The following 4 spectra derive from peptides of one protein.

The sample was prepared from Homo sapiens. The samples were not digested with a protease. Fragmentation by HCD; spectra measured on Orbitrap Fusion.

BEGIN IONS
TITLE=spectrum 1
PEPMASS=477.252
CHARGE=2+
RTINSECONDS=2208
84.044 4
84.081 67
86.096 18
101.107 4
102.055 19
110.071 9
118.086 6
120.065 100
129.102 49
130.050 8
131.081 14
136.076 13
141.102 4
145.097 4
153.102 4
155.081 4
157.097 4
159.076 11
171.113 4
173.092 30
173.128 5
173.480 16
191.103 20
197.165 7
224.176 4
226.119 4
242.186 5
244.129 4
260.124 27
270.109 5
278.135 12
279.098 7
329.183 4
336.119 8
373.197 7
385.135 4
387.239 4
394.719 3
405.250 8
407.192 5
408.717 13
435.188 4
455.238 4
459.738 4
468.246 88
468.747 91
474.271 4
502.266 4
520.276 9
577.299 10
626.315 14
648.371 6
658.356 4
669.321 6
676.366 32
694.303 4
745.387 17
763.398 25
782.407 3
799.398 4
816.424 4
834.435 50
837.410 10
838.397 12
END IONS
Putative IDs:
  KLYDGVSAT (near certain, 99%)
Annotated peaks: y1 at 120.065; y2 at 191.103; y3 at 278.135; b2 at 242.186; b3 at 405.250; b4 at 520.276; b5 at 577.299; b6 at 676.366; b7 at 763.398; b8 at 834.435; y1-H2O at 102.055; y2-H2O at 173.092; y3-H2O at 260.124; y7-H2O at 694.303; b2-H2O at 224.176; b3-H2O at 387.239; b4-H2O at 502.266; b6-H2O at 658.356; b7-H2O at 745.387; b7-H2O++ at 373.197; b8-H2O at 816.424; b8-H2O++ at 408.717; a1 at 101.107; a6 at 648.371; precursor-H2O++ at 468.246; internal GV-CO at 129.102; internal SA-CO at 131.081; internal GV at 157.097; internal SA at 159.076; internal GVS-H2O at 226.119; internal GVS at 244.129; internal YD at 279.098; internal YDG at 336.119; internal YDGV at 435.188; imm(K-NH3) at 84.081; imm(L/I) at 86.096; imm(Y) at 136.076; precursor-H2O++ isotope at 468.747

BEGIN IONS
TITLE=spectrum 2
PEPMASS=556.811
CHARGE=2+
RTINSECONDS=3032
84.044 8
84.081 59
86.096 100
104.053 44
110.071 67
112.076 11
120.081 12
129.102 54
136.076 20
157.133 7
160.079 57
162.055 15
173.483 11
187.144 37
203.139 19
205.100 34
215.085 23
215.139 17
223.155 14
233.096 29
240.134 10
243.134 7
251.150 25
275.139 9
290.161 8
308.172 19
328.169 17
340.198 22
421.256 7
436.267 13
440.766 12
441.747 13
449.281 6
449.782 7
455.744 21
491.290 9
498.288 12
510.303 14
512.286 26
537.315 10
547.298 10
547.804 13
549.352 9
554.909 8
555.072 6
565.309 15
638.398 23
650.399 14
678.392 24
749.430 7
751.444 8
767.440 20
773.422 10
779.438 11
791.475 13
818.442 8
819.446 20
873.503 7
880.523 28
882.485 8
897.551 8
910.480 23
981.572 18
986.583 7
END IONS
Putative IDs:
  MTLEKGLHLA (near certain, 99%)
Annotated peaks: y2 at 203.139; y3 at 340.198; y5 at 510.303; y6 at 638.398; y7 at 767.440; y8 at 880.523; y8++ at 440.766; y9 at 981.572; y9++ at 491.290; b2 at 233.096; b7 at 773.422; b8 at 910.480; b8++ at 455.744; b9++ at 512.286; y7-H2O at 749.430; b2-H2O at 215.085; b3-H2O at 328.169; a2 at 205.100; a8 at 882.485; precursor-H2O++ at 547.804; internal TL-CO at 187.144; internal TL at 215.139; internal LH-CO at 223.155; internal LE at 243.134; internal LH at 251.150; internal GLH at 308.172; internal GLHL at 421.256; internal KGLH at 436.267; imm(E-H2O) at 84.044; imm(K-NH3) at 84.081; imm(L/I) at 86.096; imm(M) at 104.053; imm(H) at 110.071

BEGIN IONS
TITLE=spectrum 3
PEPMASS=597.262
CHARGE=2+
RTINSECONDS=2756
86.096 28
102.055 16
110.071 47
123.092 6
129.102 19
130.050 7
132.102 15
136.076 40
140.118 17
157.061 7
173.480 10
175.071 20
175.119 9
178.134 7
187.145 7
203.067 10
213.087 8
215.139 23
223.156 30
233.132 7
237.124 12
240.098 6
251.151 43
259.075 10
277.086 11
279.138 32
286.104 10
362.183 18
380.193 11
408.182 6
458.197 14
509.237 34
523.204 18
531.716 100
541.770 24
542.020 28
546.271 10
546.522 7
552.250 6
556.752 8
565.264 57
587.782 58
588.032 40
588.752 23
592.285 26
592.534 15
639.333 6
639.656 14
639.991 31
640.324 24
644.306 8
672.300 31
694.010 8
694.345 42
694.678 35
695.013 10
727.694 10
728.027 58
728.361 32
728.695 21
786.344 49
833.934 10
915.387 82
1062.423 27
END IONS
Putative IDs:
  HLEEYNEM[+15.9949]L (near certain, 99%)
Annotated peaks: y1 at 132.102; y2 at 279.138; y3 at 408.182; b2 at 251.151; b3 at 380.193; b4 at 509.237; b5 at 672.300; b6 at 786.344; b7 at 915.387; b7++ at 458.197; b8 at 1062.423; b8++ at 531.716; y2-CH4SO at 215.139; b3-H2O at 362.183; b8-NH3++ at 523.204; a2 at 223.156; a5 at 644.306; precursor-CH4SO++ at 565.264; precursor-NH3++ at 588.752; internal EM[+15.9949]-H2O at 259.075; internal EM[+15.9949] at 277.086; imm(L/I) at 86.096; imm(E) at 102.055; imm(H) at 110.071; imm(Y) at 136.076

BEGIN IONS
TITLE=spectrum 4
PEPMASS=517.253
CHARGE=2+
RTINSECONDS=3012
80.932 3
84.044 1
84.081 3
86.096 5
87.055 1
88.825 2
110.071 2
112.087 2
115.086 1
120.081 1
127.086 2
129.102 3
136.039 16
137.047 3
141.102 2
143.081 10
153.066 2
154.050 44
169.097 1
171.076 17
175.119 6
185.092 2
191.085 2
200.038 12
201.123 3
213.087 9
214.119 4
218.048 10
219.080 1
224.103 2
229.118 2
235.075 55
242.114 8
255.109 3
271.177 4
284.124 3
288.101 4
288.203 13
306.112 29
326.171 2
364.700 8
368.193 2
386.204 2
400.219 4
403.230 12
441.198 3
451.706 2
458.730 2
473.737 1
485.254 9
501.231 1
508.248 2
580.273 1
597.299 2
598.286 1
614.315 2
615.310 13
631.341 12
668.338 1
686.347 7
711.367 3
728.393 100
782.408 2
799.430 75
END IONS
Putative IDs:
  SM[+15.9949]APDLDRL (near certain, 99%)
Annotated peaks: y2 at 288.203; y3 at 403.230; y5 at 631.341; y6 at 728.393; y6++ at 364.700; y7 at 799.430; y7++ at 400.219; y8++ at 473.737; b2 at 235.075; b3 at 306.112; b8++ at 451.706; y2-NH3 at 271.177; y3-NH3 at 386.204; y5-NH3 at 614.315; y6-NH3 at 711.367; y7-NH3 at 782.408; b2-CH4SO at 171.076; b3-CH4SO at 242.114; b3-H2O at 288.101; precursor-CH4SO++ at 485.254; precursor-H2O++ at 508.248; internal AP-CO at 141.102; internal AP at 169.097; internal PD-CO at 185.092; internal M[+15.9949]A-CO at 191.085; internal DL-CO at 201.123; internal PD at 213.087; internal M[+15.9949]A at 219.080; internal DL at 229.118; internal APD at 284.124; internal PDL at 326.171; internal PDLD at 441.198; internal PDLDR at 597.299; imm(L/I) at 86.096; imm(R-NH3) at 112.087

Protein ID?
Nesprin-1 (SYNE1, Q8NF91).